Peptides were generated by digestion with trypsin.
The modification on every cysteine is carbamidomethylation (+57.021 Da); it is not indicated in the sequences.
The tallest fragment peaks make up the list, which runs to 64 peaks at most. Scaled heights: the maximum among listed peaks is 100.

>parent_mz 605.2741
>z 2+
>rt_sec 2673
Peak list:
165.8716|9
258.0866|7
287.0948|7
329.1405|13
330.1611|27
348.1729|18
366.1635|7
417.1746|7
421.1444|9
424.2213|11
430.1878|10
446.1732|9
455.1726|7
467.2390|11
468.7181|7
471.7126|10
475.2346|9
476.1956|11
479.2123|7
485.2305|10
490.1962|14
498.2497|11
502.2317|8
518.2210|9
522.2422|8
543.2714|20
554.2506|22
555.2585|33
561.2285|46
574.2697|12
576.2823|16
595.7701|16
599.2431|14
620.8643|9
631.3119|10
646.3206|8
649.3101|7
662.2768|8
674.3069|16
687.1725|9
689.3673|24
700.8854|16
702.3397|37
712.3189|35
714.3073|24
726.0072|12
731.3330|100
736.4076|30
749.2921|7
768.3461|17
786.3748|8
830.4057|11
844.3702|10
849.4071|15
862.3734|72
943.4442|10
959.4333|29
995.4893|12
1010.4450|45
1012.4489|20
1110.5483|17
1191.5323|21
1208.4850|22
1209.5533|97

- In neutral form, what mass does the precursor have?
  1208.534 Da. Working: subtract the proton mass 1.00728 from the m/z, then multiply by 2.

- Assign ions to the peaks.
  329.1405,int. QEA
330.1611,y3-H2O
348.1729,y3
417.1746,int. GMVE
430.1878,int. TQEA
479.2123,y4
490.1962,b4
518.2210,y5-H2O
561.2285,b5
631.3119,y6-H2O
646.3206,a6
649.3101,y6
674.3069,b6
702.3397,y7-H2O
714.3073,b7-NH3
731.3330,b7
844.3702,b8-H2O
862.3734,b8
959.4333,y9-H2O

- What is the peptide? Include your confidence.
  MTQEALGMVET
Confidence: 99%

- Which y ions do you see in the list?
  y3, y4 and y6.